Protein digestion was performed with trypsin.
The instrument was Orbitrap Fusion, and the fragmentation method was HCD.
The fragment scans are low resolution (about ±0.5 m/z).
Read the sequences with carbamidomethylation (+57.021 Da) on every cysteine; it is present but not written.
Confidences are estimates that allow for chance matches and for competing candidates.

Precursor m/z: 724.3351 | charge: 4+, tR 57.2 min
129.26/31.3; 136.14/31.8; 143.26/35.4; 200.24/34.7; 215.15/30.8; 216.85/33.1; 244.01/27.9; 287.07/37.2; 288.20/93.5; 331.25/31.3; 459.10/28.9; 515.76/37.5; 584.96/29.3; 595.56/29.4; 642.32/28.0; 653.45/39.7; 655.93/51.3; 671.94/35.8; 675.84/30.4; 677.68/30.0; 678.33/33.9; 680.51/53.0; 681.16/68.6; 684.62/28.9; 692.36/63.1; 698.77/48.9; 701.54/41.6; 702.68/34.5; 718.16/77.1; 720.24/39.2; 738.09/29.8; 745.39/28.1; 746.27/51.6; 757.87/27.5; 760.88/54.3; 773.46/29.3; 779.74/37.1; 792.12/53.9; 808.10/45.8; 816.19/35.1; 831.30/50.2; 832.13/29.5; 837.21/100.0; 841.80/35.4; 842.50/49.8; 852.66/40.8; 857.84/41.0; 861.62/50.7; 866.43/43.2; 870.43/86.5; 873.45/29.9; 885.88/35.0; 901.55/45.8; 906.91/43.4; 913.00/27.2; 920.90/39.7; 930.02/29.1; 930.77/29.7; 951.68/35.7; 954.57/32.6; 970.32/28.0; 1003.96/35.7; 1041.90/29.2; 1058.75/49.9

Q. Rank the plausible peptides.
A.
1) SAQVSEGHDM(ox)DHYAADAAAVAQHLDLR: confident, 98%

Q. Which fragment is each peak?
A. y2 288.20, y20 3+ 746.27, b12 2+ 655.93, y16 2+ 861.62, b17 2+ 901.55, y7 852.66, y5 653.45, precursor-H2O 4+ 720.24, y8 951.68, imm Y 136.14, y13 2+ 675.84, b7-NH3 642.32, y25 3+ 913.00

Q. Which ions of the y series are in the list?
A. y2, y5, y7, y8, y13, y16, y20 and y25.

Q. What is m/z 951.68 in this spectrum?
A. That's y8 at m/z 951.68, in other words the last 8 residues (VAQHLDLR), charge 1+.

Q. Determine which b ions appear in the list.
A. b12 and b17.

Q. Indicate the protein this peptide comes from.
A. Non-heme haloperoxidase (TK0001_1926, A0A2N9AMF4), residues 63 to 89.